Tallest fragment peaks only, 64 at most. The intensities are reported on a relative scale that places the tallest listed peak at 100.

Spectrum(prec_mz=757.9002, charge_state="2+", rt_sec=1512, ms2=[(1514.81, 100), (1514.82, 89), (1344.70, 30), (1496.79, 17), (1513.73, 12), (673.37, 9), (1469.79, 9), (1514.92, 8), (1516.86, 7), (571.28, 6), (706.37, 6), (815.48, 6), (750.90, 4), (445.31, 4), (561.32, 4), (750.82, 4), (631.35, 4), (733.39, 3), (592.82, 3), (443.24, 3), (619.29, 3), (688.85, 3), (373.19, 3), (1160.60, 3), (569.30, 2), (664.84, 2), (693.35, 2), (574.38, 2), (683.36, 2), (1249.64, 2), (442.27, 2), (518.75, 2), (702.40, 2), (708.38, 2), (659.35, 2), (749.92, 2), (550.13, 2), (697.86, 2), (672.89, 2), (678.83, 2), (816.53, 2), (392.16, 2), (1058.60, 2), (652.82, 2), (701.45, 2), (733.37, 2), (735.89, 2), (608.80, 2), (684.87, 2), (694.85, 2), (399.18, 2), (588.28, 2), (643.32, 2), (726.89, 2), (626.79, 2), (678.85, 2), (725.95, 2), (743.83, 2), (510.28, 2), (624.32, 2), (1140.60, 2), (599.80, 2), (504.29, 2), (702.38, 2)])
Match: [+57.0215]-IPSSEEIADRVNK - 40%
Observed mass: 1513.786 Da
Ion assignments:
571.28  b5
624.32  y11(2+)
631.35  y5
702.40  y6
815.48  y7
1160.60  y10

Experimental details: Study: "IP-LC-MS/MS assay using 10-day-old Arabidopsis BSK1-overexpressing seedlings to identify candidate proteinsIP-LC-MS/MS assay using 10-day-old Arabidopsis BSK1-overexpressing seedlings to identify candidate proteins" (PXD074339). Species: Arabidopsis thaliana. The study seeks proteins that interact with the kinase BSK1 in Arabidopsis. Recorded for this sample: material: seedlings; time: 10 days; extract: anti-GFP immunoprecipitation. Cleaved with trypsin. Mass spectrometer: timsTOF Pro. Fragmentation method: CID.